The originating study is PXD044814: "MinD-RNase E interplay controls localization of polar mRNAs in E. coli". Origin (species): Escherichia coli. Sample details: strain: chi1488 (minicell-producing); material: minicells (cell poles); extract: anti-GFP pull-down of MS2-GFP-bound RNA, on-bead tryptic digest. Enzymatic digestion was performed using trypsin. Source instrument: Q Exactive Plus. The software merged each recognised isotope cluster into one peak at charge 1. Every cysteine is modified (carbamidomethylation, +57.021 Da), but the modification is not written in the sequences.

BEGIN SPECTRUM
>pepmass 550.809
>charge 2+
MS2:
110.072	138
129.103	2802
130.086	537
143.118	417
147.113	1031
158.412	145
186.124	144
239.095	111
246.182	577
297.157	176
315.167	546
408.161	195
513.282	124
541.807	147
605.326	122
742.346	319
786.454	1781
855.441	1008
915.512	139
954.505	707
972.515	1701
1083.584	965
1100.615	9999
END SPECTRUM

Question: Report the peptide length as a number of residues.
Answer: 10 residues in total.

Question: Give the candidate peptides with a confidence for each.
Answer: KGEPWSGIVK
Match confidence: almost certain, 99%

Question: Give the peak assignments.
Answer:
1100.615 → parent
129.103 → y1-H2O
786.454 → y7
972.515 → y9
147.113 → y1
855.441 → b8
954.505 → b9
246.182 → y2
315.167 → b3
130.086 → y1-NH3
742.346 → b7
297.157 → b3-H2O
541.807 → parent-H2O^2
186.124 → b2

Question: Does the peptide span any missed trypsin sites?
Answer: Missed cleavages: 1; C-terminal to K1.

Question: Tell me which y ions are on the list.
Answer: y1, y2, y7 and y9.